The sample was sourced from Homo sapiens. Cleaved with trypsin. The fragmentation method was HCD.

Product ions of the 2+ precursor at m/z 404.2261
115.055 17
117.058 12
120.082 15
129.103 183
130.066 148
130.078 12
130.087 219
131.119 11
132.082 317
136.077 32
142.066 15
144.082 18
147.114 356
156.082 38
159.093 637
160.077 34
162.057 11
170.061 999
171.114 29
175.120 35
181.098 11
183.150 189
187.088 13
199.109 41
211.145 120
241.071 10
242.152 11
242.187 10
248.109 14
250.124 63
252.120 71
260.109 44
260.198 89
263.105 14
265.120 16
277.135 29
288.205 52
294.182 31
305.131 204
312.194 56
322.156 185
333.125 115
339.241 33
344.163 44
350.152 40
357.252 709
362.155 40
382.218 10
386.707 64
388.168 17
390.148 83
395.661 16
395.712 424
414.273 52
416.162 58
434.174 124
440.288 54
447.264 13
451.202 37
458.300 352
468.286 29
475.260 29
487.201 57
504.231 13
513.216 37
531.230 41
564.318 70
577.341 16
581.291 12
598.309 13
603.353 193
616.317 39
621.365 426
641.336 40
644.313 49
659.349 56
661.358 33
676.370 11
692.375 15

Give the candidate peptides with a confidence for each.
WYTPIK
Reliability: 0.99
Other contenders: none in contention

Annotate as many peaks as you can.
147.114,y1
260.198,y2
357.252,y3
458.300,y4
621.365,y5
350.152,b2
451.202,b3
129.103,y1-H2O
130.087,y1-NH3
242.187,y2-H2O
339.241,y3-H2O
440.288,y4-H2O
603.353,y5-H2O
322.156,a2
395.712,prec-NH3++
171.114,int(TP-CO)
181.098,int(TP-H2O)
183.150,int(PI-CO)
199.109,int(TP)
211.145,int(PI)
265.120,int(YT)
294.182,int(TPI-H2O)
312.194,int(TPI)
475.260,int(YTPI)
136.077,immonium Y
159.093,immonium W

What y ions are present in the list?
y1, y2, y3, y4 and y5.